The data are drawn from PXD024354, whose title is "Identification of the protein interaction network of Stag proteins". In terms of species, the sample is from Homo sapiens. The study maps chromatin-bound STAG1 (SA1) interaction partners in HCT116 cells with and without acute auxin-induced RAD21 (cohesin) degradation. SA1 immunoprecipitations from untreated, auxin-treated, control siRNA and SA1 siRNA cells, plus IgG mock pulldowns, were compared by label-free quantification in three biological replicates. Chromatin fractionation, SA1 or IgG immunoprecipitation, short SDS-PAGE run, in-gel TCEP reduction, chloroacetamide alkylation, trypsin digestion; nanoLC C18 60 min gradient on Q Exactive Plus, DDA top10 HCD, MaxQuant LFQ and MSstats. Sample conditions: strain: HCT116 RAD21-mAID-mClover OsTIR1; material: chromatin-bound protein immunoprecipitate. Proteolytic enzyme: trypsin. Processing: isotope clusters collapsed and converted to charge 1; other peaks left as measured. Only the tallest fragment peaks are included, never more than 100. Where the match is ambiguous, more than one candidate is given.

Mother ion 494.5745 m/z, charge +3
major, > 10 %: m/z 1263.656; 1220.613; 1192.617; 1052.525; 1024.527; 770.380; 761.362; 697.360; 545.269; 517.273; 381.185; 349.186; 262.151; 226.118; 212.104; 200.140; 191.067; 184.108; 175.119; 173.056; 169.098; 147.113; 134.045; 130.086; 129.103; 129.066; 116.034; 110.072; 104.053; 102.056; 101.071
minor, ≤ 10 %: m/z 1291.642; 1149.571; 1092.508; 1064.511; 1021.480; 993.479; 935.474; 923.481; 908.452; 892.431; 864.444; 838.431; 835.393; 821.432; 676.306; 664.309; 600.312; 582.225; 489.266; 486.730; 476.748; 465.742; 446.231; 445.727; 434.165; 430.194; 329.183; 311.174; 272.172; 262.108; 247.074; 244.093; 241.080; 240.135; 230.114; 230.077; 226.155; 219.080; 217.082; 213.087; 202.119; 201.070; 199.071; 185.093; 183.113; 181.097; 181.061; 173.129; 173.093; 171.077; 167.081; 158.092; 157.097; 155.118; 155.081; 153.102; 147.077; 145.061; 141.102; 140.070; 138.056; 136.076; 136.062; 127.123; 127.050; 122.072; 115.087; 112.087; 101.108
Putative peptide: KAEGGGGGGRPGAPAAGD
Chance of being right: 85%
Other contenders: another sequence or form - 15%
Theoretical neutral mass: 1480.7019 Da
Precursor error: -0.1 ppm
Matched intensity: 40%
Backbone bonds with an ion: 7 of 17
Protein: Heterogeneous nuclear ribonucleoprotein U (HNRNPU, Q00839)
Identified fragments:
134.045 y1
191.067 y2
430.194 y5
200.140 b2
329.183 b3
1052.525 b13
1149.571 b14
1220.613 b15
1291.642 b16
116.034 y1-H2O
173.056 y2-H2O
244.093 y3-H2O
1021.480 y13-H2O
183.113 b2-NH3
311.174 b3-H2O
185.093 b4-NH3++
101.108 a1
1024.527 a13
1192.617 a15
1263.656 a16
226.118 int PGA
240.135 int APA
102.056 imm E
112.087 imm R-NH3